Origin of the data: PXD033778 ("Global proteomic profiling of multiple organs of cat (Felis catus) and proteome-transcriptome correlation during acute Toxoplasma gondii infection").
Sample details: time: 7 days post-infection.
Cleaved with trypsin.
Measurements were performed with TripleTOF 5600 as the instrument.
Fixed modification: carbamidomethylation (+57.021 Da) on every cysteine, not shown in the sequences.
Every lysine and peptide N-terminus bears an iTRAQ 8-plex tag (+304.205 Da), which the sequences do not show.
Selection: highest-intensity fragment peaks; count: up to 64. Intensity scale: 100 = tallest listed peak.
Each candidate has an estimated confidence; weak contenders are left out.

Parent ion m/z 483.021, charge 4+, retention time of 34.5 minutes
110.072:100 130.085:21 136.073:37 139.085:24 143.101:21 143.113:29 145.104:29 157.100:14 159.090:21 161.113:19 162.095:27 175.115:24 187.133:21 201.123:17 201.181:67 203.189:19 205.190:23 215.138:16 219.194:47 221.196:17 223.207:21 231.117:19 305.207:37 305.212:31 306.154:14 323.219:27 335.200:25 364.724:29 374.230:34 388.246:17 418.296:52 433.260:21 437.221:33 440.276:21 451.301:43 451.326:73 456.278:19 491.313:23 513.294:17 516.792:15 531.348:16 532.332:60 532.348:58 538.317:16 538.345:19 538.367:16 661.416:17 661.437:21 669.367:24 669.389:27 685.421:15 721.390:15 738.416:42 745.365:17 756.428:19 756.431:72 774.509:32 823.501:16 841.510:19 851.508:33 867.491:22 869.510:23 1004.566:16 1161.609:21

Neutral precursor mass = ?
It is 1928.055 Da, since (m/z − 1.00728) × 4 gives that value.

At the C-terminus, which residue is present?
That is lysine (K).

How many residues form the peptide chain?
Its length is 11 residues.

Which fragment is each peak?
[(110.072, "imm(H)"), (451.326, "y1"), (756.431, "b4"), (532.332, "b2"), (418.296, "b1"), (738.416, "b4-18"), (136.073, "imm(Y)"), (851.508, "b5-18"), (305.212, "tag ion"), (669.389, "b3"), (335.200, "b3^2+"), (869.510, "b5"), (1161.609, "b7"), (538.345, "y2"), (841.510, "a5"), (516.792, "b6^2+")]

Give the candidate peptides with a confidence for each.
{"LNHSLYEVMSK": "99%"}

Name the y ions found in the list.
y1 and y2.